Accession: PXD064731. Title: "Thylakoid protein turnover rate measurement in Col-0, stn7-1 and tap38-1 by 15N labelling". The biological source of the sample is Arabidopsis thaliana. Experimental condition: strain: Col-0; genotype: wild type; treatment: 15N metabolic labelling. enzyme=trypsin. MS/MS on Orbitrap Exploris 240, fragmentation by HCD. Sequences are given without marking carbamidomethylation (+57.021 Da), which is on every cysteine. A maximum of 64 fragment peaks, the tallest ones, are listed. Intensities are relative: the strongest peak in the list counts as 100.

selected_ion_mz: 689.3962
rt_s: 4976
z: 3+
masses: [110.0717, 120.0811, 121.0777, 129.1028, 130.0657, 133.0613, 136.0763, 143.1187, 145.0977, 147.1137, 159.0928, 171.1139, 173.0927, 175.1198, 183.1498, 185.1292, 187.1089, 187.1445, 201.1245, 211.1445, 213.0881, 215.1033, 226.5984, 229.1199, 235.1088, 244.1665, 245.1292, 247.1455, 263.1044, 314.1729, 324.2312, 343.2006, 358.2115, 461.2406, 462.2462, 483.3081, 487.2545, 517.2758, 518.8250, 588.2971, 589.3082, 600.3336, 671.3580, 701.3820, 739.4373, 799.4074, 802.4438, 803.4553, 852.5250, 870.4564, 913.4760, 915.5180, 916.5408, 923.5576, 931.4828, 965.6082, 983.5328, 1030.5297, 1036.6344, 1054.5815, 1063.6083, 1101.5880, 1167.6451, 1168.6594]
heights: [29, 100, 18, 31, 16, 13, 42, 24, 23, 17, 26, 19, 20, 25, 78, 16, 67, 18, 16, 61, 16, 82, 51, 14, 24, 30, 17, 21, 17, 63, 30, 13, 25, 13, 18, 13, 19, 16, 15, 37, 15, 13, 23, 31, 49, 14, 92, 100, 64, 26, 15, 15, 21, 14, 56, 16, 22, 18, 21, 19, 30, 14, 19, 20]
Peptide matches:
* IPIISGSALLAVETLTENPK, 0.99
PTMs: none; Elemental formula: C93H160N22O30; Precursor error: -0.1 ppm; Cleavage: one end was not made by the enzyme
Fragment assignments:
| m/z | ion |
|---|---|
| 129.1028 | y(1)-H2O |
| 147.1137 | y(1) |
| 183.1498 | a(2) |
| 211.1445 | b(2) |
| 244.1665 | y(2) |
| 324.2312 | b(3) |
| 358.2115 | y(3) |
| 487.2545 | y(4) |
| 588.2971 | y(5) |
| 701.3820 | y(6) |
| 739.4373 | b(8) |
| 802.4438 | y(7) |
| 852.5250 | b(9) |
| 913.4760 | y(8)-H2O |
| 931.4828 | y(8) |
| 965.6082 | b(10) |
| 1030.5297 | y(9) |
| 1036.6344 | b(11) |
| 1101.5880 | y(10) |